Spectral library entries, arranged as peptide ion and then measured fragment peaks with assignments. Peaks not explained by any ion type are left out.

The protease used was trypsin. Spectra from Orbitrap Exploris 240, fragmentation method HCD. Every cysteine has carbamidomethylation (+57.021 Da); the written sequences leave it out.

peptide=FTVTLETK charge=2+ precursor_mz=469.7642
102.055 [150] = imm E
120.081 [999] = imm F
129.103 [160] = y1-H2O
130.086 [59] = y1-NH3
147.112 [111] = y1
173.129 [165] = int(TV-CO)
197.129 [59] = int(TL-H2O)
201.124 [93] = int(TV)
215.139 [102] = int(TL)
221.128 [167] = a2
231.113 [90] = b2-H2O
248.160 [132] = y2
249.123 [62] = b2
490.284 [88] = y4
591.337 [122] = y5
690.406 [94] = y6
791.450 [86] = y7
Est. probability: 0.99